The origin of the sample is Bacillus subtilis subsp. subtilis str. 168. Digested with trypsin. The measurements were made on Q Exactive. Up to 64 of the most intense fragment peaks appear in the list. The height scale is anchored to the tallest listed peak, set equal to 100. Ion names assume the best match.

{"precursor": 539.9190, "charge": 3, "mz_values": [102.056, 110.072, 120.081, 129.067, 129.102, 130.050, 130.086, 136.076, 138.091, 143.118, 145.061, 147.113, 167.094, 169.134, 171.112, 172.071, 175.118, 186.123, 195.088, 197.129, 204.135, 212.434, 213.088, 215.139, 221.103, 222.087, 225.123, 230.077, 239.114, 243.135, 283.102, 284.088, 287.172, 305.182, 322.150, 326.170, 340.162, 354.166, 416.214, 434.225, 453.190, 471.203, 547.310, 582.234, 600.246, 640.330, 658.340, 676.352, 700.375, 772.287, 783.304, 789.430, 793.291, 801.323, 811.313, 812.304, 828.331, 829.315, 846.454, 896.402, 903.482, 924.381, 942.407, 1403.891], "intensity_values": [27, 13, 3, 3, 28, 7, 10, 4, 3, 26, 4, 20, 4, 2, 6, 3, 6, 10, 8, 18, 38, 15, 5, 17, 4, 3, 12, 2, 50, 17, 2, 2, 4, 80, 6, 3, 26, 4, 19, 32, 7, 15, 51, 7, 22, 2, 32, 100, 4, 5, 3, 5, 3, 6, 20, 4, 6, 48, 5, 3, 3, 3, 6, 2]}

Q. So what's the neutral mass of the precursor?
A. In daltons, 1616.735, from (m/z − 1.00728) × 3.

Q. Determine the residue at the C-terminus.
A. Lysine, i.e. K.

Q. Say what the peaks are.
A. 147.113 -> y1 +K; 204.135 -> y2 +G; 305.182 -> y3 +T; 434.225 -> y4 +E; 547.310 -> y5 +L; 676.352 -> y6 +E; 789.430 -> y7 +I; 846.454 -> y8 +G; 903.482 -> y9 +G; 239.114 -> b2 +TH; 340.162 -> b3 +T; 471.203 -> b4 +M; 600.246 -> b5 +E; 772.287 -> b7 +N[+0.9840]G; 829.315 -> b8 +G; 942.407 -> b9 +I; 129.102 -> y1-H2O; 130.086 -> y1-NH3; 186.123 -> y2-H2O; 287.172 -> y3-H2O; 416.214 -> y4-H2O; 658.340 -> y6-H2O; 221.103 -> b2-H2O; 322.150 -> b3-H2O; 453.190 -> b4-H2O; 582.234 -> b5-H2O; 924.381 -> b9-H2O; 801.323 -> a8; 143.118 -> int GI-CO; 171.112 -> int GI; 215.139 -> int IE-CO; 225.123 -> int IE-H2O; 230.077 -> int N[+0.9840]GG; 243.135 -> int IE; 102.056 -> E immonium; 110.072 -> H immonium

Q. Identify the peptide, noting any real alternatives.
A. THTMEN[+0.9840]GGIELETGK
Reliability: firm, 99%

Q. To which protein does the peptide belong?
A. Pyruvate kinase (pyk, P80885), residues 74 to 88.

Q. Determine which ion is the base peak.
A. The ion at m/z 676.352 is y6, corresponding to the last 6 residues (ELETGK), charge 1+.

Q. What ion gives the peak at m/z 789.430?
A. m/z 789.430 is assigned as y7, that is, the last 7 residues (IELETGK), charge 1+.

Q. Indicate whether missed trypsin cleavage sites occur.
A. Zero.